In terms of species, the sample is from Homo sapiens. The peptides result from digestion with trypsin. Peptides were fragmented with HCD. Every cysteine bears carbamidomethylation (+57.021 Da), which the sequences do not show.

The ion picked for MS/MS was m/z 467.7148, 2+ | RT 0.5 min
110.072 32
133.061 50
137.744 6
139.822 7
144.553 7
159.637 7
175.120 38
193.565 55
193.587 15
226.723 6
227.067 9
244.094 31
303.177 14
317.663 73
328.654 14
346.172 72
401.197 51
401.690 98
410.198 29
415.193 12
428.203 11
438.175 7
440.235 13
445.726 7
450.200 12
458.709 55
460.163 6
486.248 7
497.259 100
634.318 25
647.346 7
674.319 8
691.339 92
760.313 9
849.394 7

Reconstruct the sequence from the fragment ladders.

With m/z 467.7148 and charge 2+, the precursor has a neutral mass of 933.415 Da.

Here is the y series, read from the C-terminus and starting from water plus a proton (19.018):
y1 175.120: +156.102 = R
y2 303.177: +128.057 = Q
y3 440.235: +137.058 = H
y4 497.259: +57.024 = G
y5 634.318: +137.059 = H
y6 691.339: +57.021 = G
The whole peptide (MH+) lies 243.08 above the last y ion, matching a gap that could be D + Q, or E + N, or G + W

b ladder, starting at 1.007 for a proton, read from the N-terminus:
b2 244.094: +243.087 = a gap that could be D + Q, or E + N, or G + W
b4 438.175: +194.081 = a gap that could be G + H
b? 760.313: +322.138 = an unread stretch
How far from the last b ion to MH+ minus water? 156.10 = R

From these steps alone: [243.087 Da]GHGHQR.

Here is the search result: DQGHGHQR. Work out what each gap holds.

Gap 243.087 -> DQ (243.086)
Total: 933.417 Da calculated, 933.415 Da from the precursor.

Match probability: 0.99
Peak assignments: 110.072 imm. H, 175.120 y1+, 227.067 b2-NH3+, 244.094 b2+, 303.177 y2+, 317.663 y5++, 346.172 y6++, 401.690 y7-NH3++, 410.198 y7++, 438.175 b4+, 440.235 y3+, 458.709 prec-H2O++, 497.259 y4+, 634.318 y5+, 674.319 y6-NH3+, 691.339 y6+, 760.313 b7+